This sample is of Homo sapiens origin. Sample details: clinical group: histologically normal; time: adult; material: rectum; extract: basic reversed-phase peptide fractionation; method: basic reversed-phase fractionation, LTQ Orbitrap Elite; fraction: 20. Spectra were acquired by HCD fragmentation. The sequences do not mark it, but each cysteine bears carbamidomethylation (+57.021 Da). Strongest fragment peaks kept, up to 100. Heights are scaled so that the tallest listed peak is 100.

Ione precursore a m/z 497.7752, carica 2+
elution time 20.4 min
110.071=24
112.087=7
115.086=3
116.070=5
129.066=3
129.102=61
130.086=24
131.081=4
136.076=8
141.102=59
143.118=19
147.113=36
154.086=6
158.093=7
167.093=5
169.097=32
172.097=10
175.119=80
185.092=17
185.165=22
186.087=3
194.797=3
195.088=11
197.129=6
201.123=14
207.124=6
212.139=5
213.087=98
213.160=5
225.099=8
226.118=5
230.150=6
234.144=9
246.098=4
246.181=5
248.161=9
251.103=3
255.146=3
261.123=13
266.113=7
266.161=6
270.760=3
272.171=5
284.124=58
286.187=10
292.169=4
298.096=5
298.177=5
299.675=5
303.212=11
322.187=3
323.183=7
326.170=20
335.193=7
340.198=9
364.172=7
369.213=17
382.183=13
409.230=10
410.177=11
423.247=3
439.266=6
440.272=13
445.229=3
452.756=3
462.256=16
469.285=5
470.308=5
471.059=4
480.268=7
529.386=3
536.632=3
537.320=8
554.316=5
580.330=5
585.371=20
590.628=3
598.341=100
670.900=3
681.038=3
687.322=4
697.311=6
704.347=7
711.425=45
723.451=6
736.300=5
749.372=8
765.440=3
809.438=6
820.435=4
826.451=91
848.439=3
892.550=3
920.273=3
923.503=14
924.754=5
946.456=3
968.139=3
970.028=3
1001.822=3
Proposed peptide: APDITGHKR, probability 99%
Modified residues: none
Mass error: +0.3 ppm
Share of listed intensity explained: 58%
Protein's organism: Homo sapiens
Observed mass: 993.536 Da
What each peak is: y1 = 175.119, y2 = 303.212, y3 = 440.272, y5 = 598.341, y5^2 = 299.675, y6 = 711.425, y7 = 826.451, y8 = 923.503, y8^2 = 462.256, b2 = 169.097, b3 = 284.124, b8 = 820.435, y1-NH3 = 158.093, y2-NH3 = 286.187, y3-NH3 = 423.247, y4-NH3 = 480.268, y5-H2O = 580.330, b3-H2O = 266.113, a2 = 141.102, internal-GH-CO = 167.093, internal-PD-CO = 185.092, internal-GH = 195.088, internal-PD = 213.087, internal-HK = 266.161, internal-GHK = 323.183, internal-PDI = 326.170, Imm-H = 110.071, Imm-R-NH3 = 112.087